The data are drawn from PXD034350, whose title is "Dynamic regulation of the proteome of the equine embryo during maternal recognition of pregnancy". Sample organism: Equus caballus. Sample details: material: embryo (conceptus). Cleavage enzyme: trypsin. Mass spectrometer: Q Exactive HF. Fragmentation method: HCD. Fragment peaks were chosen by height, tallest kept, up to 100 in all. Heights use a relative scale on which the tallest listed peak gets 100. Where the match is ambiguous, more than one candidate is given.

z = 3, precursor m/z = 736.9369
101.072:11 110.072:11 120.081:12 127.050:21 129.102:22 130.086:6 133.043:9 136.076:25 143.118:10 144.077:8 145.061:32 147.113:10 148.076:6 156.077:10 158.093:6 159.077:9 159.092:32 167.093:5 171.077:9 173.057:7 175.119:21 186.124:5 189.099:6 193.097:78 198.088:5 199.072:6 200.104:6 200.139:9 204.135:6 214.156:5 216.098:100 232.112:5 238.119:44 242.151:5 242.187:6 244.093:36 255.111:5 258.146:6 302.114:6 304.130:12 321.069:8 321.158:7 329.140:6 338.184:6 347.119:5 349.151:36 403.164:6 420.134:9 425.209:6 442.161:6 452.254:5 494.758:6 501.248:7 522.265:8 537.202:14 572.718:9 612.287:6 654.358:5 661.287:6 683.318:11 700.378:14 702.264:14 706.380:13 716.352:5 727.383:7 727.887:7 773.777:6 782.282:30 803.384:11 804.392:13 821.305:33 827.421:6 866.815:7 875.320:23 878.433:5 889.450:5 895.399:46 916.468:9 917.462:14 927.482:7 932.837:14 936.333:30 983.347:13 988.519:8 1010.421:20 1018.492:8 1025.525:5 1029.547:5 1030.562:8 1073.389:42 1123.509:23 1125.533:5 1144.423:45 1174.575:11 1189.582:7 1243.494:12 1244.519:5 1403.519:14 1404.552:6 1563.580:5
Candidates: {"[Carbamidomethyl]-DATDWC[Carbamidomethyl]C[Carbamidomethyl]VAHDC[Carbamidomethyl]C[Carbamidomethyl]YYR": 0.55, "D[Carbamidomethyl]ATDWC[Carbamidomethyl]C[Carbamidomethyl]VAHDC[Carbamidomethyl]C[Carbamidomethyl]YYR": 0.35}
Too few site-determining ions to place the modification firmly.
Protein match: Phospholipase A2 (PLA2G2A, A0A9L0RFD9) | Location: 154-169 | Precursor neutral mass: 2207.789 Da
Peaks accounted for (best match): 216.098 a2, 1144.423 y8, 1073.389 y7, 244.093 b2, 821.305 y5, 159.092 imm W, 145.061 a1, 936.333 y6, 782.282 y11 2+, 136.076 imm Y, 875.320 y12 2+, 175.119 y1, 537.202 y7 2+, 702.264 y10 2+, 1403.519 y10, 932.837 y13 2+, 983.347 y14 2+, 1243.494 y9, 110.072 imm H, 133.043 imm C(cam), 572.718 y8 2+, 420.134 int. C[Carbamidomethyl]C[Carbamidomethyl]V, 321.069 int. C[Carbamidomethyl]C[Carbamidomethyl], 866.815 y12-NH3 2+, 173.057 b1, 321.158 y2-NH3, 501.248 y3, 773.777 y11-NH3 2+, 661.287 y4, 302.114 int. DW, 442.161 b4-H2O, 338.184 y2, 158.093 y1-NH3, 347.119 int. WC[Carbamidomethyl], 1563.580 y11